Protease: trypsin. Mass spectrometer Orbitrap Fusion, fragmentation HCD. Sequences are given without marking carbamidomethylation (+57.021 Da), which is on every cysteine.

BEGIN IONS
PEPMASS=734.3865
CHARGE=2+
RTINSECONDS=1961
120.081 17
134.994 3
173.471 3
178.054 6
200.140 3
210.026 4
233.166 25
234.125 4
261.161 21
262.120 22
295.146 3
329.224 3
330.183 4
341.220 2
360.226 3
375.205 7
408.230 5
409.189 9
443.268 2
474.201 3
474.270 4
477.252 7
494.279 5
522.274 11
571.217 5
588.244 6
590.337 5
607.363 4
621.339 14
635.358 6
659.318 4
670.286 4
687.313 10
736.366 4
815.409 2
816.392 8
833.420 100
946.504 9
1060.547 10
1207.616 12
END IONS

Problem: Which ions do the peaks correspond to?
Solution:
360.226 → y(3)
474.270 → y(4)
621.339 → y(5)
736.366 → y(6)
833.420 → y(7)
946.504 → y(8)
1060.547 → y(9)
1207.616 → y(10)
261.161 → b(2)
408.230 → b(3)
522.274 → b(4)
635.358 → b(5)
815.409 → y(7)-H2O
816.392 → y(7)-NH3
233.166 → a(2)
494.279 → a(4)
607.363 → a(5)
234.125 → internal FN-CO
262.120 → internal FN
295.146 → internal FF
375.205 → internal FNI
409.189 → internal FFN
474.201 → internal PDFN
588.244 → internal PDFNN
687.313 → internal PDFNNV
120.081 → imm(F)

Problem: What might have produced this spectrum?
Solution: LFFNIPDFNNVK [confident]

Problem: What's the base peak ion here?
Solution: The m/z 833.420 peak is y(7), meaning the last 7 residues (PDFNNVK), charge 1+.

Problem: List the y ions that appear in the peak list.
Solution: y3, y4, y5, y6, y7, y8, y9 and y10.